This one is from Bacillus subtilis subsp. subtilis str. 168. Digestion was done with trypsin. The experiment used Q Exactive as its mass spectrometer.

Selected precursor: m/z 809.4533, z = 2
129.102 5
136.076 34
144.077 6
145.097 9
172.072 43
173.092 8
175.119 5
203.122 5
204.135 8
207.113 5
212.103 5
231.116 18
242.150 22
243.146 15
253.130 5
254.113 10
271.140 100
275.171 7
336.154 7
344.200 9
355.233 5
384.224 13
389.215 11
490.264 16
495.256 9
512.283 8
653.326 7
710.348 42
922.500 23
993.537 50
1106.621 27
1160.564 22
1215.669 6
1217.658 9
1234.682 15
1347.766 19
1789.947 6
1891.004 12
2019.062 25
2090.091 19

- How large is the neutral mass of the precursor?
  Neutral mass: 1616.892 Da; formula: (m/z − 1.00728) × 2.

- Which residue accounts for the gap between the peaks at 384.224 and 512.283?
  The two peaks differ by 128.059; this matches glutamine (Q), residue mass 128.059.

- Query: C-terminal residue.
  Lysine, symbol K.

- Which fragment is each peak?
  [(129.102, "y1-H2O"), (136.076, "Imm-Y"), (144.077, "a2"), (172.072, "b2"), (204.135, "y2"), (242.150, "LQ internal"), (243.146, "a3"), (253.130, "b3-H2O"), (254.113, "b3-NH3"), (271.140, "b3"), (275.171, "y3"), (355.233, "LQI internal"), (384.224, "b4"), (389.215, "y4"), (490.264, "y5"), (495.256, "b5-NH3"), (512.283, "b5"), (653.326, "y6"), (710.348, "y7"), (922.500, "y9"), (993.537, "y10"), (1106.621, "y11"), (1217.658, "y12-NH3"), (1234.682, "y12"), (1347.766, "y13")]

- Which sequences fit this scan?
  1. NGVLQIALVGYTNAGK | secure

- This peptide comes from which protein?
  GTPase HflX (hflX, P94478), residues 198 to 213.